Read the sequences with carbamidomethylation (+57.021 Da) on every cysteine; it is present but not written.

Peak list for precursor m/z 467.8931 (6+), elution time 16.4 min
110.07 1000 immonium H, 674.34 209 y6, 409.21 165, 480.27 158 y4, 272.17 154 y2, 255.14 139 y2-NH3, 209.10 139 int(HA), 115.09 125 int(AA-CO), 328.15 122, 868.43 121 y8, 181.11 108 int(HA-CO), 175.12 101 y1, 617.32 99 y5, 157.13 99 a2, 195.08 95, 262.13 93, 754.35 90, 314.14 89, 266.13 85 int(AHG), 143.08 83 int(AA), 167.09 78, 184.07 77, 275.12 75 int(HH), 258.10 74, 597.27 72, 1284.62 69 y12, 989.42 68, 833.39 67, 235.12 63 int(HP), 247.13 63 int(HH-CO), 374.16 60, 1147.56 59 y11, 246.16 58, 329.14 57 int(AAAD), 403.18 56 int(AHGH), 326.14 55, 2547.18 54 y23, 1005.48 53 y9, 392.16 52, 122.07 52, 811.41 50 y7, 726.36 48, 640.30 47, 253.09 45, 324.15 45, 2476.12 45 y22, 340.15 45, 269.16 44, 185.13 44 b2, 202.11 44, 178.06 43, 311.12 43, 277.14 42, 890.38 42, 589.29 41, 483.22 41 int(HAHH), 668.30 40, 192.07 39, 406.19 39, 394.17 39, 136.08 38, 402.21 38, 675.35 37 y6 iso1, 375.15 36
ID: LAAADADHRDHAHHHAAHGHGHAHPR (90%)
PTMs: none; Monoisotopic mass: 2801.3005 Da; Error: +5.1 ppm; Explained intensity: 61%; Bond coverage: 13 of 25; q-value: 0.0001; Neutral mass: 2801.315 Da; Order not shown by the fragments: L1-A2, D5-H14, A23-H24

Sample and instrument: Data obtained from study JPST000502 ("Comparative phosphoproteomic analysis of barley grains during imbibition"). Experimental condition: organism: Hordeum vulgare; strain: Golden Promise; material: embryo; extract: phosphopeptide enrichment (HAMMOC, titania). Proteins were subjected to digestion with trypsin. Note that the instrument was TripleTOF 5600.